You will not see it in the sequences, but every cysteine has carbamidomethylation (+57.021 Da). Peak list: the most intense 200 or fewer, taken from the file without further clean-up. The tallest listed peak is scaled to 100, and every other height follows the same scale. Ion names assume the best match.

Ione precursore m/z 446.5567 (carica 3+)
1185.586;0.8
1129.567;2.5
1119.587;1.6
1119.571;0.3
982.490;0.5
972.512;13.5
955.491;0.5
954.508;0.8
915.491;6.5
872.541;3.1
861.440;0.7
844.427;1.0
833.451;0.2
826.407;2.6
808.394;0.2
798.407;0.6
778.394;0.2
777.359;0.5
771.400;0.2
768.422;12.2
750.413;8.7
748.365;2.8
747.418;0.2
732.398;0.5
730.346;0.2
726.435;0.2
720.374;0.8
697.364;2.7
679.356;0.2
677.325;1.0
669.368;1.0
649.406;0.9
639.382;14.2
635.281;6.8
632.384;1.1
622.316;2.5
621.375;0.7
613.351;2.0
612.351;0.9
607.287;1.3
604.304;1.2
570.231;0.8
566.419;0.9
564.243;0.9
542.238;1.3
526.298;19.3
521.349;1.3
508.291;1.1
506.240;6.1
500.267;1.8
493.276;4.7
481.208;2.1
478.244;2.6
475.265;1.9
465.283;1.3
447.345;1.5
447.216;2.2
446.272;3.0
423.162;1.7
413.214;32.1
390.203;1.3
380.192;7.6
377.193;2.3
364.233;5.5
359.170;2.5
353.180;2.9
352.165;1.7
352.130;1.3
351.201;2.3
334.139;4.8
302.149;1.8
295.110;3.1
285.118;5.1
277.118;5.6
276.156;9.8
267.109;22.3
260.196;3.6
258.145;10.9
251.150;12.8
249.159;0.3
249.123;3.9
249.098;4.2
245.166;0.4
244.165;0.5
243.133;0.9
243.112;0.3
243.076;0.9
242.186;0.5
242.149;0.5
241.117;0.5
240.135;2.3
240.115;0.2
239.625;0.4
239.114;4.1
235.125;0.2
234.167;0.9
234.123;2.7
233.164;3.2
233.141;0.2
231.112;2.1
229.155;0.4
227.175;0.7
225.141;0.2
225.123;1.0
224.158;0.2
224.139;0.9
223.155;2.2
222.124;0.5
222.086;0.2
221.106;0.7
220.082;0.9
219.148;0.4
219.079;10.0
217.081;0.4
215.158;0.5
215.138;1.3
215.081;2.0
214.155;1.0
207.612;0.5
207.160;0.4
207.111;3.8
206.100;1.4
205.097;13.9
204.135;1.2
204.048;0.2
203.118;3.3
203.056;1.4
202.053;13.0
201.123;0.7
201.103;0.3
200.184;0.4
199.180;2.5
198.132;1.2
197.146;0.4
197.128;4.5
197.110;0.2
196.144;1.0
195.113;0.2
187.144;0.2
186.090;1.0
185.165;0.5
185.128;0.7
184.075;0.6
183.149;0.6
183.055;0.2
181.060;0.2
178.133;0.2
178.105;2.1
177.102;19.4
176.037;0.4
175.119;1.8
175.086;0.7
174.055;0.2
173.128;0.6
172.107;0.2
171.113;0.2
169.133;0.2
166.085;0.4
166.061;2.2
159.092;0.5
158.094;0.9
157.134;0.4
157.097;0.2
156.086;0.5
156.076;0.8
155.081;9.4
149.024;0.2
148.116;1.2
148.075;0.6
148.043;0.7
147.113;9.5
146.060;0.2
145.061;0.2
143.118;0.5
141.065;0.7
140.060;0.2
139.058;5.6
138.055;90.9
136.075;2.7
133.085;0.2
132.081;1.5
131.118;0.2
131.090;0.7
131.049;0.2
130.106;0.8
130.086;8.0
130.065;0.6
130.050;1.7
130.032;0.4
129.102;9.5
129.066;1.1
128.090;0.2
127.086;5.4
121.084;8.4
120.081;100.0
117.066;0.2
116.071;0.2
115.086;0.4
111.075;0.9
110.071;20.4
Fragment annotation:
H immonium: 110.071
H immonium M+1: 111.075
F immonium: 120.081
F immonium M+1: 121.084
y1-H2O: 129.102
y1-NH3: 130.086
y1-NH3 M+1: 131.090
y1: 147.113
y1 M+1: 148.116
b2-CH4SO: 155.081
b2-CH4SO M+1: 156.086
internal FG-CO: 177.102
internal FG-CO M+1: 178.105
internal LL-CO: 199.180
internal LL-CO M+1: 200.184
internal FG: 205.097
internal FG M+1: 206.100
y3^2+: 207.111
y3^2+ M+1: 207.612
internal EL-CO: 215.138
b2: 219.079
b2 M+1: 220.082
internal LH-CO: 223.155
internal LH-CO M+1: 224.158
internal EL-H2O: 225.123
internal LL: 227.175
internal HE-CO: 239.114
internal HE-CO M+1: 240.115
internal EL: 243.133
internal HE-H2O: 249.098
internal FE-CO: 249.123
internal LH: 251.150
y2-H2O: 258.145
internal HE: 267.109
y2: 276.156
internal FE: 277.118
internal M[Oxidation]F: 295.110
b3-CH4SO: 302.149
internal GFE: 334.139
internal M[Oxidation]FG: 352.130
internal FGF: 352.165
b4-CH4SO: 359.170
internal LLH: 364.233
internal LHE: 380.192
internal FEL: 390.203
y3: 413.214
y8-NH3^2+: 478.244
internal FGFE: 481.208
internal ELLH: 493.276
b5-CH4SO: 506.240
y4-H2O: 508.291
y4: 526.298
b5: 570.231
y5-H2O: 621.375
b6-CH4SO: 635.281
y5: 639.382
b7-CH4SO: 748.365
y6-H2O: 750.413
y6: 768.422
y7: 915.491
y8-H2O: 954.508
y8-NH3: 955.491
y8: 972.512
y9: 1119.587
First choice: AM[Oxidation]FGFELLHEK (confidence 0.99)
Modified residues: oxidation on M2 | Chemical formula: C62H92N14O17S | Share of listed intensity explained: 66% | Backbone bonds with an ion: 9 of 10 | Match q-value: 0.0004 | Measured neutral mass: 1336.648 Da | Residues whose order the peaks leave open: A1-M2

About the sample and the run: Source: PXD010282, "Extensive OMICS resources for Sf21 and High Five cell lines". The study covers Spodoptera frugiperda and Trichoplusia ni. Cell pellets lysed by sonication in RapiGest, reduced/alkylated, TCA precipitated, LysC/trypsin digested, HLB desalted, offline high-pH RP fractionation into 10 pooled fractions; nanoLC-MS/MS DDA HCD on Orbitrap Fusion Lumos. Conditions of this sample: strain: Sf21; material: cells; extract: tryptic peptides, high pH reversed-phase prefractionated; method: MaxQuant Andromeda peak list, HCD FTMS. Protein cleavage by trypsin. Note that fragments of known charge are reported as if singly charged.